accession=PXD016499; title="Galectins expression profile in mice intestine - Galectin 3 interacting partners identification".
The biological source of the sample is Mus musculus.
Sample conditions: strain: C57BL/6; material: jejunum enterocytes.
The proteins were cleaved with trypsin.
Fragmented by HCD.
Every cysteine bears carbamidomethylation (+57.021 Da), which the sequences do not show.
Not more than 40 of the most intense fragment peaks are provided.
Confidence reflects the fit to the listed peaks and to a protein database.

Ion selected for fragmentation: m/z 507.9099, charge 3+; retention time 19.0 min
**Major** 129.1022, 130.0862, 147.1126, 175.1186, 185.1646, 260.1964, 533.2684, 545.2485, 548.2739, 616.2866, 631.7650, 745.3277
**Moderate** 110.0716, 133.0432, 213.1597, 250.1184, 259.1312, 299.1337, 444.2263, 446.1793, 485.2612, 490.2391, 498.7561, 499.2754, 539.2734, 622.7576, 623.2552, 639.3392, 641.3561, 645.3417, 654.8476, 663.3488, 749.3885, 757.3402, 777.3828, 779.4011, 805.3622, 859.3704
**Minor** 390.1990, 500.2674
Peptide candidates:
1) CREVAENCKDIK	firm
Mods: only the fixed ones
Chemical formula: C60H104N20O22S2
Monoisotopic mass: 1520.7075 Da
Protein: Isocitrate dehydrogenase [NAD] subunit alpha, mitochondrial (Idh3a, Q9D6R2)
Taxon: Mus musculus
Order taken from the database: C1-E3, C8-D10
Fragment annotation: 147.1126 [y1+], 260.1964 [y2+], 663.3488 [y5+], 777.3828 [y6+], 446.1793 [b3+], 545.2485 [b4+], 616.2866 [b5+], 745.3277 [b6+], 859.3704 [b7+], 631.7650 [b10++], 129.1022 [y1-H2O+], 130.0862 [y1-NH3+], 645.3417 [y5-H2O+], 622.7576 [b10-H2O++], 623.2552 [b10-NH3++], 133.0432 [a1+]